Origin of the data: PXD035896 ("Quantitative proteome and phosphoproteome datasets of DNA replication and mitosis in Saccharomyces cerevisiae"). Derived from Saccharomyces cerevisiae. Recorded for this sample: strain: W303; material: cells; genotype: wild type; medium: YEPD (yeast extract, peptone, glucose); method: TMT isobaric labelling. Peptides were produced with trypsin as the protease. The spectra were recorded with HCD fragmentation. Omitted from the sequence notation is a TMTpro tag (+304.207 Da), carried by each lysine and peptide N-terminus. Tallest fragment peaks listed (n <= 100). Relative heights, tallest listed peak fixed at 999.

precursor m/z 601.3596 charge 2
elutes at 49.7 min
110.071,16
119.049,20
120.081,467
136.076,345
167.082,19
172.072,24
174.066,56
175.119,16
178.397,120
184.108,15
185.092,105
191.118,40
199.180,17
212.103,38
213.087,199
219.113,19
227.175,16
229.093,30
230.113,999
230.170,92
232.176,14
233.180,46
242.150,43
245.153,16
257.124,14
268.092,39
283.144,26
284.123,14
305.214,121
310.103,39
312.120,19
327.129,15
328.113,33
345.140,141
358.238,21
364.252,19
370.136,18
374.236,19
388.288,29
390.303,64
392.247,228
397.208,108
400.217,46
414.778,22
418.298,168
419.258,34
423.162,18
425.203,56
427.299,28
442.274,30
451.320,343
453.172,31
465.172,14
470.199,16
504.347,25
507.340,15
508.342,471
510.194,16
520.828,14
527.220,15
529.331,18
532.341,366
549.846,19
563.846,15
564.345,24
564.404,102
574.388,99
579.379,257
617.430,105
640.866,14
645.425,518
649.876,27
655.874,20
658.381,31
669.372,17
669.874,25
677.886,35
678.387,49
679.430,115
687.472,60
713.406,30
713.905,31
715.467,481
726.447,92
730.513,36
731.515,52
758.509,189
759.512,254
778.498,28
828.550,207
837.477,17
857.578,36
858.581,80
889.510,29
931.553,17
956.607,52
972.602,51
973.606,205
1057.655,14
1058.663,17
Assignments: 230.113 (y_2), 345.140 (y_3), 418.298 (b_1), 532.341 (b_2), 645.425 (b_3), 758.509 (b_4), 857.578 (b_5), 972.602 (b_6), 212.103 (y_2-H2O), 213.087 (y_2-NH3), 327.129 (y_3-H2O), 328.113 (y_3-NH3), 390.303 (a_1), 504.347 (a_2), 617.430 (a_3), 730.513 (a_4), 305.214 (intact tag)
Suggested sequence: LNLIVDPN (prob. 0.98)
Modifications: only the fixed ones | Molecular formula: C48[13C]7H93N11[15N]2O16 | Monoisotopic mass: 1200.7039 Da | Intensity explained: 35% | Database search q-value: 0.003 | Source protein: RNA annealing protein YRA1 (YRA1, Q12159) | Protein's organism: Saccharomyces cerevisiae | Measured neutral mass: 1200.705 Da